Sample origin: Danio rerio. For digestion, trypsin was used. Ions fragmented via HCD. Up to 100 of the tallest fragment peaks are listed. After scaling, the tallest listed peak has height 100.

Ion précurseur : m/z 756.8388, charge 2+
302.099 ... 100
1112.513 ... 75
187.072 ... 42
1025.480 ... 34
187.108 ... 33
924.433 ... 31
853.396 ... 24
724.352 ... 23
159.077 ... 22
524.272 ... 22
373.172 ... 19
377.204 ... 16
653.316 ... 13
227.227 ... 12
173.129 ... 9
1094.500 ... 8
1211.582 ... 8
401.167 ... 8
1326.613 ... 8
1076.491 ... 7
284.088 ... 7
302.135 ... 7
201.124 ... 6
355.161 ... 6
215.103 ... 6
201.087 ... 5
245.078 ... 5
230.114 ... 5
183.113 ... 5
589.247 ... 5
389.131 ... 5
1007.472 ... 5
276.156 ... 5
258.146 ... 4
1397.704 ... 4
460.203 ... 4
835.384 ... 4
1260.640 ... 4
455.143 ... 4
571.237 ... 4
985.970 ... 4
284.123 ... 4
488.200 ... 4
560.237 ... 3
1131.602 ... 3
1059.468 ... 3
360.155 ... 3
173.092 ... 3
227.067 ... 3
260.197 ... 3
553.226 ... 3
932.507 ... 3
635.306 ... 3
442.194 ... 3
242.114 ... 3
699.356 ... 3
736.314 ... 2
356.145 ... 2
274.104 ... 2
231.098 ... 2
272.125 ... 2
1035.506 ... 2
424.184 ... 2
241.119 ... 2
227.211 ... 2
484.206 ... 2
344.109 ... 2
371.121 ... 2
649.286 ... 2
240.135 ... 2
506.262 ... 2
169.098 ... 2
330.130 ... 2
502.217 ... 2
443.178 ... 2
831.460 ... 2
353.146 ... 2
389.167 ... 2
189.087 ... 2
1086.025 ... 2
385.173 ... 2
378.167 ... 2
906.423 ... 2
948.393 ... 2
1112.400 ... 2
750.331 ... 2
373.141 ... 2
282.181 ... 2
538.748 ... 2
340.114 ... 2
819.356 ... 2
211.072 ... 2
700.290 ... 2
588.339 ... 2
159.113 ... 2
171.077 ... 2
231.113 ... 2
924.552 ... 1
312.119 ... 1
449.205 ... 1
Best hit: GEDVSTAEAEFTEK
Posterior probability: 99%
Formula: C63H97N15O28 | Calculated mass: 1511.6627 Da | Precursor mass error: +0.2 ppm | Bonds covered: 11 of 13 | From protein: Glutathione S-transferase omega (gsto2, A0AB32T4I1) | Protein positions: 192-205 | Measured neutral mass: 1511.663 Da
Fragment matches:
- 276.156: y2
- 377.204: y3
- 524.272: y4
- 653.316: y5
- 724.352: y6
- 853.396: y7
- 924.433: y8
- 1025.480: y9
- 1112.513: y10
- 1211.582: y11
- 1326.613: y12
- 187.072: b2
- 302.099: b3
- 401.167: b4
- 488.200: b5
- 589.247: b6
- 258.146: y2-H2O
- 506.262: y4-H2O
- 635.306: y5-H2O
- 835.384: y7-H2O
- 906.423: y8-H2O
- 1007.472: y9-H2O
- 1094.500: y10-H2O
- 284.088: b3-H2O
- 571.237: b6-H2O
- 159.077: a2
- 274.104: a3
- 373.172: a4
- 460.203: a5
- 159.113: VS-CO internal
- 169.098: VS-H2O internal
- 171.077: ST-H2O internal
- 173.092: TA internal
- 187.108: VS internal
- 189.087: ST internal
- 201.087: AE internal
- 215.103: DV internal
- 227.067: ED-H2O internal
- 231.098: TE internal
- 245.078: ED internal
- 272.125: AEA internal
- 284.123: DVS-H2O internal
- 302.135: DVS internal
- 312.119: EAE-H2O internal
- 330.130: EAE internal
- 360.155: EFT-H2O internal
- 378.167: EFT internal
- 389.167: STAE internal
- 449.205: AEFT internal
Looks chimeric with: VTVTEDEVHEAQTSGVQAELK, charge 3, m/z 757.38; its peaks: b2 201.124, y2 260.197, y5 588.339, y8 831.460, y9 932.507, y11 1131.602, y12 1260.640, y13 1397.704